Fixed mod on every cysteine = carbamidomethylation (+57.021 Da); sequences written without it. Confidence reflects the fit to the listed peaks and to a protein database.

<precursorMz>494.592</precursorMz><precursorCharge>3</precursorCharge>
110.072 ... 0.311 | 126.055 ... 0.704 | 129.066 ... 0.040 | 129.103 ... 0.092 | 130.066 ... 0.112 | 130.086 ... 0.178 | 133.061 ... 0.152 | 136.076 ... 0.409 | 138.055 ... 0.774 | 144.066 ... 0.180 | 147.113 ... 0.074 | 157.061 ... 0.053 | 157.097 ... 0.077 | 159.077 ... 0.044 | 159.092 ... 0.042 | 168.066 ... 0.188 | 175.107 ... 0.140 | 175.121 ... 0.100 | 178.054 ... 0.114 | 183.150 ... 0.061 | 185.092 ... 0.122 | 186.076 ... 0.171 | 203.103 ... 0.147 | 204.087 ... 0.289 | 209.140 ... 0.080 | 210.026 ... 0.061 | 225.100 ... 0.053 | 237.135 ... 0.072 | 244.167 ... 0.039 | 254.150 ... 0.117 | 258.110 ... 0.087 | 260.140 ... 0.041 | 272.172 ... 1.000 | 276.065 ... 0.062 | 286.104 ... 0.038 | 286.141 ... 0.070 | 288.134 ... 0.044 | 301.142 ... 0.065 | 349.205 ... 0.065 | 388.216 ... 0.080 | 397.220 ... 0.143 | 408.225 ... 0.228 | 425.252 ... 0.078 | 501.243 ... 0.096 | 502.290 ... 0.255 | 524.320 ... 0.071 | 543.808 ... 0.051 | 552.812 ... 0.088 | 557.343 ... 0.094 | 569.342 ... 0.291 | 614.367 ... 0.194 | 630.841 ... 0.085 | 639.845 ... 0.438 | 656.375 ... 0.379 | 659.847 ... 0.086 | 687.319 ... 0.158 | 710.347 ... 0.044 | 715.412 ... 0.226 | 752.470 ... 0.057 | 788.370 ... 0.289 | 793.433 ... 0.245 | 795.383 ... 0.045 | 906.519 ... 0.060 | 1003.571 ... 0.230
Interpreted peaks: {"110.072": "immonium H", "138.055": "HexNAc fragment", "144.066": "HexNAc fragment", "157.061": "b2-H2O", "157.097": "SP-CO internal", "168.066": "HexNAc-2H2O", "175.121": "y1", "185.092": "SP internal", "186.076": "HexNAc-H2O", "204.087": "HexNAc", "225.100": "HS internal", "258.110": "b3-H2O", "286.141": "STP internal", "388.216": "y7-H2O^2", "397.220": "y7^2", "502.290": "y9^2", "543.808": "y10-H2O^2", "552.812": "y10^2", "569.342": "y5", "639.845": "Y0^2", "656.375": "y6", "710.347": "b7", "793.433": "y7", "906.519": "y8", "1003.571": "y9"}
Candidate peptides:
1. SSTPLHSPSPIR plus O-linked sugar of composition HexNAc1 (+203.079 Da), site not determined (0.90)
Observed mass: 1480.754 Da

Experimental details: Origin (species): Homo sapiens. Conditions of this sample: strain: HEK293; material: cells; genotype: BAG3-FLAG + CaMKIIδ(D-S)-Myc overexpression; extract: anti-FLAG immunoprecipitate, BAG3 gel band, trypsin digest. Digestion was done with trypsin. Spectra were recorded on Q Exactive using HCD fragmentation.